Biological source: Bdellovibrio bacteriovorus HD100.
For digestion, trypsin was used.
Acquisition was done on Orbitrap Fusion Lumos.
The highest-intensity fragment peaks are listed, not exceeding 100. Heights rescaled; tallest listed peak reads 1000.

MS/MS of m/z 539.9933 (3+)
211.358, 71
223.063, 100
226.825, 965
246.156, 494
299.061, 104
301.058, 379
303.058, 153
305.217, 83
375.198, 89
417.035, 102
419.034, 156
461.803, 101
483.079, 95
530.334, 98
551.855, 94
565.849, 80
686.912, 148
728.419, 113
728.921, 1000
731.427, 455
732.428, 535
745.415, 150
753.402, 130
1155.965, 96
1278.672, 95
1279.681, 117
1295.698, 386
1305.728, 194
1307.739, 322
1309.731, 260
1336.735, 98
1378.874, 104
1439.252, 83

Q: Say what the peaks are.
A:
| m/z | ion |
|---|---|
| 246.16 | y2 +AR |
| 375.20 | y3 +E |
| 753.40 | y7 |
| 461.80 | b3++ +[TMTpro]-QK[TMTpro]G |
| 530.33 | b4++ +H |
| 565.85 | b5++ +A |
| 686.91 | b7++ +IE |
| 305.22 | cleaved tag |

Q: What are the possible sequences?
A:
#1 [TMTpro]-QK[TMTpro]GHAIEAR 99%

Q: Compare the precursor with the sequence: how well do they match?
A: From the calculated m/z, 539.9942, an error of -1.7 ppm follows.

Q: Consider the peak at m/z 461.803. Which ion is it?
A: At m/z 461.803 the ion is b3++, which denotes the first 3 residues (QKG), charge 2+.

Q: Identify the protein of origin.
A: Pyruvate carboxylase (Bd3861, Q6MGR3), residues 333 to 341.